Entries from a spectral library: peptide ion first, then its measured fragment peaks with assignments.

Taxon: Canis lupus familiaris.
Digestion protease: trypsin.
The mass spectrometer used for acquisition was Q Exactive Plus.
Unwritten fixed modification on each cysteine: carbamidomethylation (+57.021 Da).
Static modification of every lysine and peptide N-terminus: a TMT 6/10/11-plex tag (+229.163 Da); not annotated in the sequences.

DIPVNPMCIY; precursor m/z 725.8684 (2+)
101.071=116
104.053=102 [immonium M]
110.072=190
120.081=314
132.102=122
133.043=212 [immonium C(cam)]
136.076=213 [immonium Y]
147.076=196
159.092=94
201.105=108
201.123=120
212.104=112
218.114=126
229.100=131
230.170=385 [cleaved tag]
246.127=360
278.171=162
298.121=335
311.172=95 [internal-PVN]
345.197=259 [b1]
376.276=240
384.726=116
389.130=156 [internal-PMC]
430.287=133 [a2]
458.281=542 [b2]
493.271=105
555.334=129 [b3]
626.411=92 [a4]
652.314=310
654.402=321 [b4]
661.348=195
740.454=120 [a5]
765.397=145
768.445=999 [b5]
774.434=202
902.490=116
996.545=87 [b7]
1008.481=313
1065.563=86
1121.568=94
Est. probability: 0.99

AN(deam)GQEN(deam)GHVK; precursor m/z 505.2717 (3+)
101.071=43 [immonium Q]
102.055=83 [immonium E]
110.072=999 [immonium H]
149.045=97
167.055=202
167.093=99 [internal-GH-CO]
178.061=48
195.089=106 [internal-GH]
209.139=59
230.170=413 [cleaved tag]
276.179=57
299.061=171
301.060=240
301.207=124 [b1]
306.704=115 [y3^2]
319.217=60
333.199=54
335.216=81 [y4^2]
346.974=102
361.026=57
376.275=586 [y1]
414.292=74
416.234=262 [b2]
417.035=84
418.995=90
472.306=61
472.804=302
473.253=62 [b3]
473.312=109
475.343=401 [y2]
487.309=46
490.281=42
497.229=61
499.269=57 [precursor-H2O^3]
520.233=47 [b8^2]
601.314=100 [b4]
612.401=54 [y3]
669.421=47 [y4]
845.383=98 [b6]
902.401=129 [b7]
Est. probability: 0.99